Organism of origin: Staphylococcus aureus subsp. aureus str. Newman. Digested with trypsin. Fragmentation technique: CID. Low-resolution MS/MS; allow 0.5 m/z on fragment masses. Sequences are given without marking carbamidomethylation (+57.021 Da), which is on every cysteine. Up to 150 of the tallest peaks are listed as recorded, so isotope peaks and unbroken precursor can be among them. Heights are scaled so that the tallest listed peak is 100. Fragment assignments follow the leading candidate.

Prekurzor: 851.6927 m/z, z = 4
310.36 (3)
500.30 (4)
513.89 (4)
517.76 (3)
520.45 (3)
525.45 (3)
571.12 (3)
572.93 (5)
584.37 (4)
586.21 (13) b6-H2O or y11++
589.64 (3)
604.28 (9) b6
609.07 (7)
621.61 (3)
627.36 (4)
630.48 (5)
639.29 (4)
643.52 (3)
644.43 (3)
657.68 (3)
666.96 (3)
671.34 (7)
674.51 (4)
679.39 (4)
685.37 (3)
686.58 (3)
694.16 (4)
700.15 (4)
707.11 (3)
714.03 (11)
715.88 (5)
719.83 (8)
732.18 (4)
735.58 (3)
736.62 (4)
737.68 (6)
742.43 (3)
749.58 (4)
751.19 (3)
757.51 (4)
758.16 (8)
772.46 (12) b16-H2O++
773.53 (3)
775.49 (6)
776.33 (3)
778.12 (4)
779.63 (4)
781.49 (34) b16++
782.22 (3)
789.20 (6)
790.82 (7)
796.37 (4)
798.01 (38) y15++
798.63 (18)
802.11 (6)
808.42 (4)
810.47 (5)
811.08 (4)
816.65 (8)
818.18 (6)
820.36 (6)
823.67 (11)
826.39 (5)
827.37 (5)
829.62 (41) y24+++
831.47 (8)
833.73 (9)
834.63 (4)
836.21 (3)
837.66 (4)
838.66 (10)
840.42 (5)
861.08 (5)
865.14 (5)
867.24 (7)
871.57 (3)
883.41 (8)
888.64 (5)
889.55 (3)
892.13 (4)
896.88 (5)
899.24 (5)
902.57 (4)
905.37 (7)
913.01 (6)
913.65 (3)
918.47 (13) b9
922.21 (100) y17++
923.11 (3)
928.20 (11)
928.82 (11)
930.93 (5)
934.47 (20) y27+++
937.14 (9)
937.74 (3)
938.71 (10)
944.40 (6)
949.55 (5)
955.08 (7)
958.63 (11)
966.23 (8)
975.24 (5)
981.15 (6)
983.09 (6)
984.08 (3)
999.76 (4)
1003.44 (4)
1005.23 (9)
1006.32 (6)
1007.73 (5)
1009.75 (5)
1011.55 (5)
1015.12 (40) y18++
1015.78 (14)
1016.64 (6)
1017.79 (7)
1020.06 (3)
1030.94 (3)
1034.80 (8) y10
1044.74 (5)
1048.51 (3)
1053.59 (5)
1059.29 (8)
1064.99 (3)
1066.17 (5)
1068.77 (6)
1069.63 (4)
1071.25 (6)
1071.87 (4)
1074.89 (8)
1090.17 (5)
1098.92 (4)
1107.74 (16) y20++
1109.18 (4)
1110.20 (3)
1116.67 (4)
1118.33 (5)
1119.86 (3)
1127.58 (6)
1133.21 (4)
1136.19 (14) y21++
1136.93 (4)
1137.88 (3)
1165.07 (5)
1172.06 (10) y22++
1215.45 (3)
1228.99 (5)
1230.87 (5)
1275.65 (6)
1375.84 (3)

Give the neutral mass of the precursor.
A neutral mass of 3402.742 Da follows from (m/z − 1.00728) × 4.

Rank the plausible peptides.
GATCTISNIGSAGGQWFTPVINHPEVAILGIGR[Label:13C(6)15N(4)], probability 99%